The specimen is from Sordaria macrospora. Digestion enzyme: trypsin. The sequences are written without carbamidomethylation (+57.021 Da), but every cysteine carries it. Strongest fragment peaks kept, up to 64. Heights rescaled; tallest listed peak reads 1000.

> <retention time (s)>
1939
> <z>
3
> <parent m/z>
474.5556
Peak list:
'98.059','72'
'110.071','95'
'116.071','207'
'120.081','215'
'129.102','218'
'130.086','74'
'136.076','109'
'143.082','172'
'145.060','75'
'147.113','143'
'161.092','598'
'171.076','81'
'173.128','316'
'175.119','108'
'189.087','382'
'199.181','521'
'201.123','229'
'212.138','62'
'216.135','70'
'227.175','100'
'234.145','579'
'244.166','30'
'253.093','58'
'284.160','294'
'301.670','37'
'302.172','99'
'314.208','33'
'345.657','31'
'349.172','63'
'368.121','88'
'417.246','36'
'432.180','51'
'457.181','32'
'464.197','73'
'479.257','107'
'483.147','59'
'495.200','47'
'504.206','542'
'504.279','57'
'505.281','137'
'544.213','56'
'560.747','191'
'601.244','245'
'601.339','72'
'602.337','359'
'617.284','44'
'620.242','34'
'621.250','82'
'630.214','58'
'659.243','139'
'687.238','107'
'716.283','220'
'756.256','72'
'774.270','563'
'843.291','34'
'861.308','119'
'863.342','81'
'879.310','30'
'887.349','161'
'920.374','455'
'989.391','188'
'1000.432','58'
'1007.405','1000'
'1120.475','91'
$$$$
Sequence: TSLISGFDHDDSK (0.99)
Modifications: none; Formula: C60H92N16O24; Calculated mass: 1420.6470 Da; Error: -1.5 ppm; Intensity explained: 67%; Cleavages seen: 10 of 12; Protein: Dihydroorotate dehydrogenase (fumarate) (SMACR_05569, A0A8S8ZEF4); Order not shown by the fragments: T1-S2, D8-H9
Explained peaks: 110.071 -> immonium H | 120.081 -> immonium F | 129.102 -> y(1)-H2O | 130.086 -> y(1)-NH3 | 145.060 -> int SG | 147.113 -> y(1) | 161.092 -> a(2) | 171.076 -> b(2)-H2O | 173.128 -> int SL-CO | 189.087 -> b(2) | 199.181 -> int LI-CO | 201.123 -> int SL | 216.135 -> y(2)-H2O | 227.175 -> int LI | 234.145 -> y(2) | 253.093 -> int DH | 284.160 -> b(3)-H2O | 302.172 -> b(3) | 314.208 -> int SLI | 349.172 -> y(3) | 368.121 -> int DHD | 432.180 -> y(7)++ | 464.197 -> y(4) | 483.147 -> int DHDD | 495.200 -> y(9)-H2O++ | 504.206 -> y(9)++ | 560.747 -> y(10)++ | 617.284 -> y(11)++ | 716.283 -> y(6) | 920.374 -> y(8) | 989.391 -> y(9)-H2O | 1007.405 -> y(9)
Apparently also in the isolation window: FDHGYPTPSLER [z=3] - 175.119 -> y(1) | 417.246 -> y(3) | 457.181 -> b(4) | 504.279 -> y(4) | 620.242 -> b(5)